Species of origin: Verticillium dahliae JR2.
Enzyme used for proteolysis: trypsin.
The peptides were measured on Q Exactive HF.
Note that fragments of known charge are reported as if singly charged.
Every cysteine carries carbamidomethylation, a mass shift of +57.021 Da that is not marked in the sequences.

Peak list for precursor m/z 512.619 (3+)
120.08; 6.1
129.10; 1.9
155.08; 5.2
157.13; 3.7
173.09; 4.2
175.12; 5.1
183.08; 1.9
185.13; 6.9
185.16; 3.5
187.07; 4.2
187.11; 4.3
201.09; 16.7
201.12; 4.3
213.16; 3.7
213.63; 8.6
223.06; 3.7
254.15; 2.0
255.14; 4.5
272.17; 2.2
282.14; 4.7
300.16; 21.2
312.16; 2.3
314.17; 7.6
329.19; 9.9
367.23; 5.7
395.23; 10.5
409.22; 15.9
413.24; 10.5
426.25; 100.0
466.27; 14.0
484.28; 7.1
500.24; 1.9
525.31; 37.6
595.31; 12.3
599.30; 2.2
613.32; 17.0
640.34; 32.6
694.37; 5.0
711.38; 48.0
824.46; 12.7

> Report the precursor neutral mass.
1534.835 Da. Working: subtract the proton mass 1.00728 from the m/z, then multiply by 3.

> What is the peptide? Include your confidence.
1. EAVLAEVLADVPGPR, secure

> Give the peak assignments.
155.08 (internal PG) | 157.13 (internal LA-CO) | 173.09 (a2) | 175.12 (y1) | 183.08 (b2-H2O) | 185.13 (internal LA) | 185.16 (internal VL-CO) | 187.07 (internal AD) | 201.09 (b2) | 213.16 (internal VL) | 213.63 (y4++) | 254.15 (internal VPG) | 255.14 (y2-NH3) | 272.17 (y2) | 282.14 (b3-H2O) | 300.16 (b3) | 312.16 (y3-NH3) | 314.17 (internal LAE) | 329.19 (y3) | 395.23 (b4-H2O) | 409.22 (y4-NH3) | 413.24 (b4) | 426.25 (y4) | 466.27 (b5-H2O) | 484.28 (b5) | 525.31 (y5) | 595.31 (b6-H2O) | 613.32 (b6) | 640.34 (y6) | 694.37 (b7-H2O) | 711.38 (y7) | 824.46 (y8)

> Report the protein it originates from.
Glutathione S-transferase kappa (BJF96_g9173, A0AA44WB96), residues 135 to 149.

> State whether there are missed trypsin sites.
Zero.